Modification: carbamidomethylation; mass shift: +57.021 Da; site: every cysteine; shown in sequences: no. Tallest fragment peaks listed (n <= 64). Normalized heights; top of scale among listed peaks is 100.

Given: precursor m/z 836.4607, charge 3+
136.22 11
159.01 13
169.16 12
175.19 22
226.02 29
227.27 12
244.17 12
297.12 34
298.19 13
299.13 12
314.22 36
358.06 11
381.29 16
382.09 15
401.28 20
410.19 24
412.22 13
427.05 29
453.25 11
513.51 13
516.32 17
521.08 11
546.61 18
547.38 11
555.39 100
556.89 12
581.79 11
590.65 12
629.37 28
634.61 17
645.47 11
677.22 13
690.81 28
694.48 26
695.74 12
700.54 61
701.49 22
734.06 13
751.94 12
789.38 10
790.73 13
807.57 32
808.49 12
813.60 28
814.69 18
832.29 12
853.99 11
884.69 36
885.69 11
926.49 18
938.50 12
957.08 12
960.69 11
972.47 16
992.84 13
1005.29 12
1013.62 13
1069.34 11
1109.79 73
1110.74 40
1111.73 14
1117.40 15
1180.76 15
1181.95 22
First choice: QGQIPAVIYGGN[+0.9840]QAPQAIAIDLIR (prob. 0.60); QGQIPAVIYGGNQ[+0.9840]APQAIAIDLIR (prob. 0.25); QGQIPAVIYGGNQAPQ[+0.9840]AIAIDLIR (prob. 0.15)
Same sequence; the site is what is uncertain.
Protein: Large ribosomal subunit protein bL25 (rplY, A9W5L4) | Location: 26-49 | Organism: Methylorubrum extorquens
Fragment annotation for the leading candidate:
136.22 11 Imm-Y
159.01 13 unassigned
169.16 12 b2-17
175.19 22 y1
226.02 29 unassigned
227.27 12 unassigned
244.17 12 unassigned
297.12 34 b3-17
298.19 13 unassigned
299.13 12 unassigned
314.22 36 b3
358.06 11 unassigned
381.29 16 unassigned
382.09 15 unassigned
401.28 20 y3
410.19 24 unassigned
412.22 13 unassigned
427.05 29 unassigned
453.25 11 unassigned
513.51 13 unassigned
516.32 17 y4
521.08 11 unassigned
546.61 18 unassigned
547.38 11 unassigned
555.39 100 y10^2
556.89 12 unassigned
581.79 11 unassigned
590.65 12 unassigned
629.37 28 y5
634.61 17 unassigned
645.47 11 unassigned
677.22 13 unassigned
690.81 28 unassigned
694.48 26 b7
695.74 12 unassigned
700.54 61 y6
701.49 22 y6 isotope
734.06 13 unassigned
751.94 12 unassigned
789.38 10 unassigned
790.73 13 unassigned
807.57 32 b8
808.49 12 b8 isotope
813.60 28 y7
814.69 18 y7 isotope
832.29 12 unassigned
853.99 11 unassigned
884.69 36 y8
885.69 11 y8 isotope
926.49 18 unassigned
938.50 12 unassigned
957.08 12 y18^2
960.69 11 unassigned
972.47 16 unassigned
992.84 13 y19^2
1005.29 12 unassigned
1013.62 13 unassigned
1069.34 11 unassigned
1109.79 73 y10
1110.74 40 unassigned
1111.73 14 unassigned
1117.40 15 unassigned
1180.76 15 y11
1181.95 22 unassigned

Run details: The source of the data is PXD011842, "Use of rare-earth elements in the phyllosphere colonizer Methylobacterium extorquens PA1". The sample originates from Methylorubrum extorquens PA1. The protein sample was treated with trypsin for digestion. Fragmentation: HCD; instrument: Orbitrap Fusion. Fragments were measured at unit resolution, so match them within 0.5 m/z.